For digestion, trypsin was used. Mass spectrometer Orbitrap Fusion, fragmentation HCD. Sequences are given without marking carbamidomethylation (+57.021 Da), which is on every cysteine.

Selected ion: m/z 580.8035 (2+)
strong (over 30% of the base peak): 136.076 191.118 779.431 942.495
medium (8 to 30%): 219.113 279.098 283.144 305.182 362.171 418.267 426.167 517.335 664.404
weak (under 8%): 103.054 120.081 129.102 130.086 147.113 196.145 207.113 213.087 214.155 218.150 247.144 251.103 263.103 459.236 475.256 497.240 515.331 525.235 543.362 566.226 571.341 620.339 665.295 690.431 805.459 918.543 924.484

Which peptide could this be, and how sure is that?
AFYDFVLSAK 99%

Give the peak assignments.
y1 +K 147.113 | y2 +A 218.150 | y3 +S 305.182 | y4 +L 418.267 | y5 +V 517.335 | y6 +F 664.404 | y7 +D 779.431 | y8 +Y 942.495 | b2 +AF 219.113 | y1-18 129.102 | y1-17 130.086 | y8-18 924.484 | a2 191.118 | internal FV 247.144 | internal YD-28 251.103 | internal DF 263.103 | internal YD 279.098 | internal DFV 362.171 | internal FYD 426.167 | internal DFVL 475.256 | internal YDFV 525.235 | imm. F 120.081 | imm. Y 136.076
Probable second peptide in the scan: QIIDFAIIAR/2 at m/z 580.35, with y5 543.362 | y6 690.431 | y7 805.459 | y8 918.543